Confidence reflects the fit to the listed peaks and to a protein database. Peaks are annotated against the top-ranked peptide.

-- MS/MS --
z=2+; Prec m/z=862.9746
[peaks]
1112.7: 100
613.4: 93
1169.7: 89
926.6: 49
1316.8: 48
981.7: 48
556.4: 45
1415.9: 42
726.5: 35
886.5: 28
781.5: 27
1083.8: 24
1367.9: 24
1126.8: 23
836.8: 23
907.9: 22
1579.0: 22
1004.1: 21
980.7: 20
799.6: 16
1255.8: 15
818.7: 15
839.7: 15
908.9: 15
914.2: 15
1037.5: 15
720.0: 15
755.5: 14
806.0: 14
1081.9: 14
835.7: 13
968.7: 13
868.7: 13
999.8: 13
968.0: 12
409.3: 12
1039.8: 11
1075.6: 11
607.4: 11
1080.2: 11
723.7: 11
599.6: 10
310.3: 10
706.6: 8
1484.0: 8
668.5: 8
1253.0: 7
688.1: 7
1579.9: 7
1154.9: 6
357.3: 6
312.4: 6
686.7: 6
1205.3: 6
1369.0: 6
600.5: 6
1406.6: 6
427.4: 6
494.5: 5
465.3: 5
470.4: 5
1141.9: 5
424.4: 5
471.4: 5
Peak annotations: 310.3: y2+, 409.3: y3+, 556.4: y4+, 613.4: y5+, 726.5: y6+, 839.7: y7+, 926.6: y8+, 1039.8: y9+, 1126.8: y10+, 1255.8: y11+, 1484.0: y13+, 357.3: b3+, 470.4: b4+, 599.6: b5+, 886.5: b8+, 999.8: b9+, 1112.7: b10+, 1169.7: b11+, 1316.8: b12+, 1415.9: b13+, 1579.0: b14+, 668.5: b6-H2O+, 781.5: b7-H2O+, 981.7: b9-H2O+
Proposed sequence: (cam)-ALDLESLSLLGFVYK - 70%

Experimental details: The sample was prepared from Homo sapiens. BioID proximity biotinylation was used to map the in-cell neighbours of the invadopodia protein Tks5 in MDA-MB-231 breast cancer cells seeded on gelatin. Biotinylated proteins captured from cells expressing full-length Tks5-BirA*, PX-domain-deleted Tks5-BirA* (short form, not localized to invadopodia) or BirA* alone were compared by label-free quantification, with biological duplicates each injected three times. Digestion: trypsin. Spectrometer: LTQ Orbitrap Velos. MS2 resolution: low (0.5 m/z tolerance).